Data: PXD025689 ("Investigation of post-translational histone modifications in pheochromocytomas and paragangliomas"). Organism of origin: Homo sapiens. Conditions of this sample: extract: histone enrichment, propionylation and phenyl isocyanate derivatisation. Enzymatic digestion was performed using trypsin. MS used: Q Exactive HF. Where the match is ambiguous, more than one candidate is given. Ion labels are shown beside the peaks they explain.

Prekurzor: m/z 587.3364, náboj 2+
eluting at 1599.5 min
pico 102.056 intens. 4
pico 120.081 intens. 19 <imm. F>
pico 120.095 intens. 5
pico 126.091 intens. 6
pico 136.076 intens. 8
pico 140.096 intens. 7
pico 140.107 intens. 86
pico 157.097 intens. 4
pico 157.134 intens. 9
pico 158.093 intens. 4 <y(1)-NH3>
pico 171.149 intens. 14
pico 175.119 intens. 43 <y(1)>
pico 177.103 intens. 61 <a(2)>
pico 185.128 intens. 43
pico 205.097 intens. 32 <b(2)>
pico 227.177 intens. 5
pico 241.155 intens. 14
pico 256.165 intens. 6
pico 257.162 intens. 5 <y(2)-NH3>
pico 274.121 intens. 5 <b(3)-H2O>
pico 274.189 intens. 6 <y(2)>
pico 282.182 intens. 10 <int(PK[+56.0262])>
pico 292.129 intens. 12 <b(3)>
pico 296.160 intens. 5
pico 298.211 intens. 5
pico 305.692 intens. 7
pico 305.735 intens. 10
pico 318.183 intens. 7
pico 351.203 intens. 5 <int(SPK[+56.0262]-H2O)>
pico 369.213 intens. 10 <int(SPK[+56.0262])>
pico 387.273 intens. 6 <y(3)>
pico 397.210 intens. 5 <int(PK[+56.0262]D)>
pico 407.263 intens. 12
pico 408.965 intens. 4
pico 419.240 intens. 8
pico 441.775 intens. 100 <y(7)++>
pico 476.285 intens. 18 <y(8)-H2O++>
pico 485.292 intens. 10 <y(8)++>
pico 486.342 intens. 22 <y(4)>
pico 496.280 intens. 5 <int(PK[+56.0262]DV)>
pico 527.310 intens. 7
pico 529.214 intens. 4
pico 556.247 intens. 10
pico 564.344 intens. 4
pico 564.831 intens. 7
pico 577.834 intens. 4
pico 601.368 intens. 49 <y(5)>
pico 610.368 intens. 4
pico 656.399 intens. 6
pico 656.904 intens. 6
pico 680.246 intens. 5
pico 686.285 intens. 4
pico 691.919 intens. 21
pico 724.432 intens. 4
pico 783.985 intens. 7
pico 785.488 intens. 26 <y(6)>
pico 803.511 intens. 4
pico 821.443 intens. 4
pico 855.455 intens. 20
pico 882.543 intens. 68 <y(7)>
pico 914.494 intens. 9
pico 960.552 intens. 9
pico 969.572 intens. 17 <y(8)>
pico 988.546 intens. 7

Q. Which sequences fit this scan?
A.
1. GFSPK[+56.0262]DVLVR: 0.90